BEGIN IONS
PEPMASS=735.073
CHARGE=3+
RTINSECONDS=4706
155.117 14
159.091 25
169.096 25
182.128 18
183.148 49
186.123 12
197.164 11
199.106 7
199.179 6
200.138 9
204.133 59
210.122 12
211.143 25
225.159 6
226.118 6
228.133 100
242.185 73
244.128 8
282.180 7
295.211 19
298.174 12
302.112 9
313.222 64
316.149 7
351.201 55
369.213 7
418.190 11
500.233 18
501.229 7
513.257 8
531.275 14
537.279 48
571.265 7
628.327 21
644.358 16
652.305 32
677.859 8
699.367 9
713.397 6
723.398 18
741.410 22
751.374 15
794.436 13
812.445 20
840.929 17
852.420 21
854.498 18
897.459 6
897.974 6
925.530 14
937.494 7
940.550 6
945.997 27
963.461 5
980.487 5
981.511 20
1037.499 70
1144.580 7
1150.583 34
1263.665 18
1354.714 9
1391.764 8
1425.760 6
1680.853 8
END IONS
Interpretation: IKAPISSDKLIGQTVDWFGK
Certainty: confident
Modifications: none | Theoretical neutral mass: 2202.2049 Da | Bonds covered: 14 of 19 | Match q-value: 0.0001 | From protein: Plastocyanin-like domain-containing protein (NITMOv2_3660, A0A0K2GHG0) | Residues: 559-578 | Taxon: Nitrospira moscoviensis | Measured neutral mass: 2202.197 Da
Peak identities: 159.091 Imm-W; 169.096 int(AP); 183.148 int(PI-CO); 186.123 y2-H2O; 200.138 int(KA); 204.133 y2; 211.143 int(PI); 225.159 b2-NH3; 242.185 b2; 244.128 int(DK); 282.180 int(API); 295.211 b3-H2O; 298.174 int(PIS); 302.112 int(DW); 313.222 b3; 316.149 int(TVD); 351.201 y3; 369.213 int(APIS); 418.190 int(SSDK); 500.233 int(PISSD); 537.279 y4; 628.327 int(PISSDK); 652.305 y5; 751.374 y6; 794.436 b8-H2O; 812.445 b8; 840.929 y15^2+; 852.420 y7; 940.550 b9; 945.997 y17^2+; 980.487 y8; 981.511 y18^2+; 1037.499 y9; 1150.583 y10; 1263.665 y11; 1391.764 y12; 1680.853 y15

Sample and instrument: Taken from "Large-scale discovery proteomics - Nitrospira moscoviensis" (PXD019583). Origin (species): Nitrospira moscoviensis. Conditions of this sample: run type: fraction series; strain: M-1; genome: NZ_CP011801.1; material: cells; medium: NOB mineral salts medium with nitrite; setting: membrane bioreactor, steady state; extract: soluble protein fraction, high pH reversed-phase fractionated; fraction: high pH fraction 7. Enzyme used for proteolysis: trypsin. The peptides were measured on Q Exactive.